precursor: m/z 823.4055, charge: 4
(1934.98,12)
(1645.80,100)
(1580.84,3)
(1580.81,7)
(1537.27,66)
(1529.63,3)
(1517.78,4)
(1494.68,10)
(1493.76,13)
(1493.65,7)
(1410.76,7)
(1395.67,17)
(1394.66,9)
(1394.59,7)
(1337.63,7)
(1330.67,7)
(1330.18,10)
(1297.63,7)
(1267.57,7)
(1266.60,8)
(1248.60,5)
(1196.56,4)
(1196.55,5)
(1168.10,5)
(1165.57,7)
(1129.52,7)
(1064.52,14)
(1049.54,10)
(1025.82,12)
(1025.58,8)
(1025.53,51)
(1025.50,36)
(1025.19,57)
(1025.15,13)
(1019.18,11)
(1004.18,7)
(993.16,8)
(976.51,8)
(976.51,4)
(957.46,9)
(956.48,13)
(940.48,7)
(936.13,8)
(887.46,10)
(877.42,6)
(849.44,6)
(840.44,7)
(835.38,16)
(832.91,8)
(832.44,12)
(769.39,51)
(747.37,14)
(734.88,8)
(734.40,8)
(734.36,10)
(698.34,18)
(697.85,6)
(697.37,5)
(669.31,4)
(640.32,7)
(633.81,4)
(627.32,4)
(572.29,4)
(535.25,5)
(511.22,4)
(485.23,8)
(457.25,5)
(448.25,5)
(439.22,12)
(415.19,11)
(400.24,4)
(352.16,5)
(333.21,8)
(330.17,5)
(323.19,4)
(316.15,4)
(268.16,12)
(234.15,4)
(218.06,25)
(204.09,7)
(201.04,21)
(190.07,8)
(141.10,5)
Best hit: GC[+57.0215]PAVM[+15.9949]PIDHVYGTLGIVGATTTQHYSDVSK (98%)
Formula: C143H224N38O47S2
Calculated monoisotopic mass: 3289.5747 Da
Mass error: +5.5 ppm
Explained intensity: 42%
Cleavages seen: 15 of 30
Protein: Periostin (Postn, Q62009)
Protein's organism: Mus musculus
Order taken from the database: G1-C2, P3-V5, P7-V11, G13-I17, T23-Q24, Y26-S27, S30-K31
Peaks accounted for:
| m/z | ion |
|---|---|
| 190.07 | a2 |
| 218.06 | b2 |
| 234.15 | y2 |
| 333.21 | y3 |
| 448.25 | y4 |
| 457.25 | internal-VM[+15.9949]PI |
| 633.81 | y11²⁺ |
| 669.31 | y12²⁺ |
| 698.34 | y6 |
| 747.37 | y14²⁺ |
| 835.38 | y7 |
| 936.13 | y26³⁺ |
| 1025.19 | y29³⁺ |
| 1049.54 | y20²⁺ |
| 1064.52 | y9 |
| 1248.60 | y11-H2O |
| 1266.60 | y11 |
| 1330.18 | y25²⁺ |
| 1337.63 | y12 |
| 1394.66 | y13 |
| 1537.27 | y29²⁺ |
| 1645.80 | y16-H2O |
| 1934.98 | y19 |

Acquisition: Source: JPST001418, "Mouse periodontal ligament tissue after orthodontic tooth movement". The biological source of the sample is Mus musculus. The study profiles the extracellular matrix proteome of mouse molar periodontal ligament and how it changes under mechanical loading. Orthodontic tooth movement was induced with a coil spring for 14 days, the contralateral molar served as control, and the mesial (compression) and distal (tension) sides of the ligament were laser-microdissected and analysed separately. PFA-fixed, EDTA-decalcified cryosections, laser microdissection; SDS extraction, in-gel trypsin digestion; nanoLC C18 40-min gradient on TripleTOF 5600+, data-dependent acquisition, triplicate injections; Mascot search, spectral counting. Conditions of this sample: strain: C57BL/6J; material: periodontal ligament, distal side (tension); treatment: none (contralateral control molar); time: 14 days. enzyme=trypsin. Spectrometer: TripleTOF 5600.